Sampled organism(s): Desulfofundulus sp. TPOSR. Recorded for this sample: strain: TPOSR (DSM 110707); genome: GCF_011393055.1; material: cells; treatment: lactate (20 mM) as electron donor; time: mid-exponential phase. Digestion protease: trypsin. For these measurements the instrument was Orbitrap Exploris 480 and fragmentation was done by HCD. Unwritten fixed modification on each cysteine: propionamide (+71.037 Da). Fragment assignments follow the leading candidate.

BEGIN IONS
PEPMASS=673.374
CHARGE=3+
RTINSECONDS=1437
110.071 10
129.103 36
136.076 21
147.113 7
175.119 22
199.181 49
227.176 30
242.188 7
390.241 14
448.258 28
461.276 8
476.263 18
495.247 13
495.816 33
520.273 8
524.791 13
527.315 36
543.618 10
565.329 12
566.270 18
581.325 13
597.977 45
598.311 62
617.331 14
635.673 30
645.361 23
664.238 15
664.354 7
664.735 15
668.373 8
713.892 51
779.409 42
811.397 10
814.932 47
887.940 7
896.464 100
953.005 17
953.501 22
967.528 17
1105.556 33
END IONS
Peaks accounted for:
* 175.119 = y1 +R
* 565.329 = y4 +RPH
* 524.791 = y9²⁺
* 581.325 = y10²⁺ +L
* 645.361 = y11²⁺ +Q
* 713.892 = y12²⁺ +H
* 779.409 = y13²⁺ +M
* 814.932 = y14²⁺ +A
* 896.464 = y15²⁺ +Y
* 597.977 = y15³⁺
* 953.005 = y16²⁺ +L
* 635.673 = y16³⁺
* 227.176 = b2 +IL
* 390.241 = b3 +Y
* 461.276 = b4 +A
* 887.940 = y15-NH3²⁺
* 953.501 = b8-NH3
* 199.181 = a2
* 110.071 = immonium H
* 136.076 = immonium Y
* 598.311 = y15³⁺+i
Best match: ILYAMHQLGLTPDRPHR
Reliability: fairly confident, 90%
Other candidates: n/a
Mods: none | Formula: C90H144N28O23S | Monoisotopic mass: 2017.0680 Da | Matched intensity: 66% | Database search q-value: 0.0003 | Precursor neutral mass: 2017.100 Da | Order taken from the database: G9-D13, R14-H16